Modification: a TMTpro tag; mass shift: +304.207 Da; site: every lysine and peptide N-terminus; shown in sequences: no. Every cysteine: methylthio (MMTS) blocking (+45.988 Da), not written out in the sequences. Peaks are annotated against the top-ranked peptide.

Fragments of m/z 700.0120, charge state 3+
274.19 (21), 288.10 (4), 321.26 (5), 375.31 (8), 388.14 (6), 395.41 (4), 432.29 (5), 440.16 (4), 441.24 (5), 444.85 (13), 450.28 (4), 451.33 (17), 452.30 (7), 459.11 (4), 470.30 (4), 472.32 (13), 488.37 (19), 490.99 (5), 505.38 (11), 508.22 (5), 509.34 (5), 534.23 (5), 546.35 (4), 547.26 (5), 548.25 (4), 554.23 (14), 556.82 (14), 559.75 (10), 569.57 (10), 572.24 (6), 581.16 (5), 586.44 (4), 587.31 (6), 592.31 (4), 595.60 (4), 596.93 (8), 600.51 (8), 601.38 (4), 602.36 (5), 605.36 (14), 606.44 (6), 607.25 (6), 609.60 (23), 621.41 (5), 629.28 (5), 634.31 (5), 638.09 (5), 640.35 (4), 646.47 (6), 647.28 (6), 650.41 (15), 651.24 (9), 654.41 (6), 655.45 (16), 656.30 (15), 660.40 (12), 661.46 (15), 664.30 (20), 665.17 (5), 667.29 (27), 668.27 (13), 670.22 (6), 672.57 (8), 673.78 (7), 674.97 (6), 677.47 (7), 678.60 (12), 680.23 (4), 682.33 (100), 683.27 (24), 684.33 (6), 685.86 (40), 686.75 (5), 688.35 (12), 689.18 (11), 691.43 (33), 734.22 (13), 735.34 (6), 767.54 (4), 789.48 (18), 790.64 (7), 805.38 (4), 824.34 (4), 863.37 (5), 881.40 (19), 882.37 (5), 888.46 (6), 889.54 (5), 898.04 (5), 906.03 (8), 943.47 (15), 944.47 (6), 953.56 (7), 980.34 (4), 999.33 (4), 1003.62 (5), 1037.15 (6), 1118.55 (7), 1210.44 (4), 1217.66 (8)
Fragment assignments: 288.10 = y2; 375.31 = y3; 605.36 = y5; 734.22 = y6; 881.40 = y7; 441.24 = y7(2+); 980.34 = y8; 1210.44 = y10; 655.45 = y11(2+); 547.26 = b2; 660.40 = b3; 789.48 = b4; 888.46 = b5; 1003.62 = b6; 1118.55 = b7; 559.75 = b7(2+); 1217.66 = b8; 609.60 = b8(2+); 472.32 = y4-H2O; 587.31 = y5-H2O; 596.93 = y10-H2O(2+); 600.51 = b8-H2O(2+); 606.44 = y5 iso1; 735.34 = y6 iso1; 790.64 = b4 iso1; 882.37 = y7 iso1
Rank 1: ELIEVDDVM(ox)EDDSLR
How sure: very strong
Close rivals: none
Mods: oxidation on M9
Monoisotopic mass: 2097.0108 Da
Share of listed intensity explained: 24%
Backbone bonds with an ion: 11 of 14
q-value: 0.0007
Protein match: GPN-loop GTPase 3 (GPN3, Q9UHW5)
Residues: 56-70

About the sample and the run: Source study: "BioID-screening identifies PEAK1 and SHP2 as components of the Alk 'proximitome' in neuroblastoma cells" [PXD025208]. The sample is from Homo sapiens. The digest was prepared with trypsin. Fragmentation was carried out by CID, with Orbitrap Fusion Lumos as the instrument. The fragment scans are low resolution (about ±0.5 m/z).